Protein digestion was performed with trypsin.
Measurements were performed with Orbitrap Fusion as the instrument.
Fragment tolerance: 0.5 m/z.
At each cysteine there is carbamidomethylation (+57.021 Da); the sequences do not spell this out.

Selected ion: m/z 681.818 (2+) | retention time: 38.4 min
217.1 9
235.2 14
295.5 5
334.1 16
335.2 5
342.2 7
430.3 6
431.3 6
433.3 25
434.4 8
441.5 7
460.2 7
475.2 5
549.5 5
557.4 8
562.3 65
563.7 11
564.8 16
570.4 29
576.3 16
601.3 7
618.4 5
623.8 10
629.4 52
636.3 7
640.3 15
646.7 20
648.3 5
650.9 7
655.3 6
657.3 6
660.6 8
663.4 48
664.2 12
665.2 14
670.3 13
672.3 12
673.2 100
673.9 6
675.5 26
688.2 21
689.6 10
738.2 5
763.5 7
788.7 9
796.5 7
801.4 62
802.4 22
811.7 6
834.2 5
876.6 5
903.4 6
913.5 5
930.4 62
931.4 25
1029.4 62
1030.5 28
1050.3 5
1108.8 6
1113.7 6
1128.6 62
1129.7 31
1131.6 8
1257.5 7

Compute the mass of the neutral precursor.
1361.621 Da [(m/z − 1.00728) × 2].

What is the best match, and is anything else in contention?
ACPMDILEVVES
Confidence: near certain, 99%

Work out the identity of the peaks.
217.1 y2-H2O, 235.2 y2, 334.1 y3, 433.3 y4, 434.4 y4 iso1, 460.2 b4, 562.3 y5, 657.3 y6-H2O, 670.3 b6-H2O, 673.2 parent-H2O 2+, 675.5 y6, 688.2 b6, 788.7 y7, 801.4 b7, 802.4 b7 iso1, 903.4 y8, 930.4 b8, 931.4 b8 iso1, 1029.4 b9, 1030.5 b9 iso1, 1113.7 y10-H2O, 1128.6 b10, 1129.7 b10 iso1, 1131.6 y10, 1257.5 b11

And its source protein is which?
(4Fe-4S)-binding protein (B2M23_08025, A0AAC9QTM9), residues 120 to 131.

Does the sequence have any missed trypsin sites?
Count: 0.

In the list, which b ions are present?
b4, b6, b7, b8, b9, b10 and b11.